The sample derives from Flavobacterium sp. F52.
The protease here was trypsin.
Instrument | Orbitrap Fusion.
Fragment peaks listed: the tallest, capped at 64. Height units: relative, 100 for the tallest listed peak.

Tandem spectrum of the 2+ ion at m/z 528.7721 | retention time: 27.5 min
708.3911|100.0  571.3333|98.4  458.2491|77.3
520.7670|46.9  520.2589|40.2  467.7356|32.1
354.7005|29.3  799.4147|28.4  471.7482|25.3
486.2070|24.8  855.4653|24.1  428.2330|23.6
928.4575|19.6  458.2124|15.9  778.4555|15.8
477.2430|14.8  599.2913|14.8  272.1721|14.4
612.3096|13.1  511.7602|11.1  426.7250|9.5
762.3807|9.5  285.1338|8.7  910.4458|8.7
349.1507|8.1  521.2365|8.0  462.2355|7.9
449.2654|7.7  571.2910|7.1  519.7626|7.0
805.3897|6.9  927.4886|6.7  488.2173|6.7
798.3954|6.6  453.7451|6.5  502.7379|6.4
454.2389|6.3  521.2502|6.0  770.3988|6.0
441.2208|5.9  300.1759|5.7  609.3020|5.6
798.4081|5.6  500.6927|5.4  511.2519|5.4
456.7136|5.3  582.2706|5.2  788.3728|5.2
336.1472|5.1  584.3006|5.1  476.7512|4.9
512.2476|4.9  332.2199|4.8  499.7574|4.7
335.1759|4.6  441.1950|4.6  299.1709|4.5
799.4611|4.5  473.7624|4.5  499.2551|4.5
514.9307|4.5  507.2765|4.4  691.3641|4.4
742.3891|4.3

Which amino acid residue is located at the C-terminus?
Arginine (R).

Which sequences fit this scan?
NSFHIWPR [confident]

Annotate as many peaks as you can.
  708.3911 y5
  571.3333 y4
  458.2491 y3
  520.2589 p-NH3^2+
  354.7005 y5^2+
  471.7482 y7^2+
  486.2070 b4
  855.4653 y6
  428.2330 y6^2+
  458.2124 a4
  599.2913 b5
  272.1721 y2
  285.1338 int(FH)
  349.1507 b3
  519.7626 p-H2O^2+
  441.2208 y3-NH3
  582.2706 b5-NH3
  691.3641 y5-NH3
Probable co-eluting peptide: KEGFFIGMK (2+, m/z 528.78): y3 335.1759, b4 462.2355, b5 609.3020, y6 742.3891, y7 799.4147, b8 910.4458, y8 928.4575